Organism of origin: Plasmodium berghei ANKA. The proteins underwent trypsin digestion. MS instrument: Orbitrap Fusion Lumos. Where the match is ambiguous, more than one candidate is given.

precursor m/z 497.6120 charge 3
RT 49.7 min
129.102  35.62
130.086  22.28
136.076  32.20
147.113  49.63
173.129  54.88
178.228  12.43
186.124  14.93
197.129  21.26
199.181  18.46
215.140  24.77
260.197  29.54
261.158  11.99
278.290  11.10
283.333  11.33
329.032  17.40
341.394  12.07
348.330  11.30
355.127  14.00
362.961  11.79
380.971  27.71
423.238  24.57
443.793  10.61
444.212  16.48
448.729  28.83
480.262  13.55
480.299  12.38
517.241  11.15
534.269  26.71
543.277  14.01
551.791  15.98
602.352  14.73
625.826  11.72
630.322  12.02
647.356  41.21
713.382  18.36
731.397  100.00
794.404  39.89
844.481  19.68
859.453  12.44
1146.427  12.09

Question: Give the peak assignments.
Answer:
mz,ion
147.113,y1
260.197,y2
602.352,y5
731.397,y6
844.481,y7
534.269,b4
647.356,b5
129.102,y1-H2O
130.086,y1-NH3
713.382,y6-H2O
517.241,b4-NH3
630.322,b5-NH3
136.076,Imm-Y

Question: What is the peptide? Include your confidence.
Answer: KNYQLIEENVLK
Match confidence: 0.99